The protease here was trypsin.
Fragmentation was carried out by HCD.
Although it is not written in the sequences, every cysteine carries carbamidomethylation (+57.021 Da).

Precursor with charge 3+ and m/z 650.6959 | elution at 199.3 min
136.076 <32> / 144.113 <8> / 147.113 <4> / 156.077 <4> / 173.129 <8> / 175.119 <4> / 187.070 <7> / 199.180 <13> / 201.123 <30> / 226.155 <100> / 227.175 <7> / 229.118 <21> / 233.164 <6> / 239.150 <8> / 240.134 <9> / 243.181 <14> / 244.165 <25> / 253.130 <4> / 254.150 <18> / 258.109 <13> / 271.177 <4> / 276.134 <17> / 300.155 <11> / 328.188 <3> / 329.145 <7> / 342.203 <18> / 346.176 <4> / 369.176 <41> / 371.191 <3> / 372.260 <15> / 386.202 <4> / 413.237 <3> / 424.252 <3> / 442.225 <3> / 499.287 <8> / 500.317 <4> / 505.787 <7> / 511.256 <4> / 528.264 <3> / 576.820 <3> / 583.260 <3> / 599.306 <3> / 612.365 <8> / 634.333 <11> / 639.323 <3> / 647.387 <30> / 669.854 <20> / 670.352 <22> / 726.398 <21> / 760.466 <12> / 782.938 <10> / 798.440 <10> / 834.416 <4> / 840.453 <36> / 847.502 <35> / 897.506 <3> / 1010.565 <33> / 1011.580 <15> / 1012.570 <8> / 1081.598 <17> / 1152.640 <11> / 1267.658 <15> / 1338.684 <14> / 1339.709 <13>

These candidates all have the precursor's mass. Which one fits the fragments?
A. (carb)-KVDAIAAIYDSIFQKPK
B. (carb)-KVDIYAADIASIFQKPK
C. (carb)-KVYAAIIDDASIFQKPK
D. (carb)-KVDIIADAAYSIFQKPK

D ((carb)-KVDIIADAAYSIFQKPK). Looking at matched b and y ions, we get 13 for A, 14 for B, 10 for C and 25 for D.

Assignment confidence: confident, 99%
Marked peaks:
- y1, 147.113
- y2, 244.165
- y3, 372.260
- y4, 500.317
- y5, 647.387
- y6, 760.466
- y7, 847.502
- y7^2, 424.252
- y8, 1010.565
- y8^2, 505.787
- y9, 1081.598
- y10, 1152.640
- y10^2, 576.820
- y11, 1267.658
- y11^2, 634.333
- y12^2, 669.854
- y13^2, 726.398
- y14^2, 782.938
- y15^2, 840.453
- b2, 271.177
- b3, 386.202
- b4, 499.287
- b5, 612.365
- b6^2, 342.203
- b7, 798.440
- y2-H2O, 226.155
- b2-NH3, 254.150
- b3-NH3, 369.176
- a1, 144.113
- a2, 243.181
- int. SI-CO, 173.129
- int. AD, 187.070
- int. II-CO, 199.180
- int. SI, 201.123
- int. II, 227.175
- int. DI, 229.118
- int. ADA, 258.109
- int. FQ, 276.134
- int. IAD, 300.155
- int. VDI, 328.188
- int. ADAA, 329.145
- int. IADA, 371.191
- int. DIIA, 413.237
- int. YSIF, 511.256
- immonium Y, 136.076
- y12^2 M+1, 670.352